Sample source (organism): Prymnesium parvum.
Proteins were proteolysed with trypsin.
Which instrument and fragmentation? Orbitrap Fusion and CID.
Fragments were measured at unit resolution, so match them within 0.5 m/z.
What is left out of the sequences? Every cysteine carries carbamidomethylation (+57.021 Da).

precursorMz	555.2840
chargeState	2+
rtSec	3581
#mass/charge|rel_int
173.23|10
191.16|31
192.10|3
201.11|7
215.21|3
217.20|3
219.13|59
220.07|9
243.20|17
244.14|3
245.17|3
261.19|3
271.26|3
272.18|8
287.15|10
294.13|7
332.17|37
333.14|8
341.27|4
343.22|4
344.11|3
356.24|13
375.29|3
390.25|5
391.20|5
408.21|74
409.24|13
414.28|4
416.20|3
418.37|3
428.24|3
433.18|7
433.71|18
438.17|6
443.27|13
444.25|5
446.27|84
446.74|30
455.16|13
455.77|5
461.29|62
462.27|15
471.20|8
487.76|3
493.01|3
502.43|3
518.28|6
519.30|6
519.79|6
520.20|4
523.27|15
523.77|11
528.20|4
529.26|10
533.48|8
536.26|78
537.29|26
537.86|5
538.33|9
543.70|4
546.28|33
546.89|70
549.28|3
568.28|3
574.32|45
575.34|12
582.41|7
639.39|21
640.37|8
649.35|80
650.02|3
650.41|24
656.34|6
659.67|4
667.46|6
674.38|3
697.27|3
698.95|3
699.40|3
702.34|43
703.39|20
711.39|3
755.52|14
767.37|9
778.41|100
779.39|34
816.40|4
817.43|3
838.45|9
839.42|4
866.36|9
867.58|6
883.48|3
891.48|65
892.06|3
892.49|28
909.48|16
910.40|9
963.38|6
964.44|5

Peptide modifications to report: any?
Affirmative: oxidation on M8.

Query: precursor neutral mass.
1108.553 Da, which is the difference m/z − 1.00728 multiplied by 2.

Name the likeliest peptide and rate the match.
AFLEIQNM[Oxidation]K [very high]

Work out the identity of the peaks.
294.13,y2
408.21,y3
536.26,y4
649.35,y5
778.41,y6
891.48,y7
446.27,y7++
219.13,b2
332.17,b3
461.29,b4
574.32,b5
702.34,b6
816.40,b7
963.38,b8
518.28,y4-H2O
201.11,b2-H2O
443.27,b4-H2O
191.16,a2
674.38,a6
546.28,precursor-H2O++
409.24,y3 isotope
444.25,b4-H2O isotope
462.27,b4 isotope
537.29,y4 isotope
575.34,b5 isotope
703.39,b6 isotope
779.39,y6 isotope
964.44,b8 isotope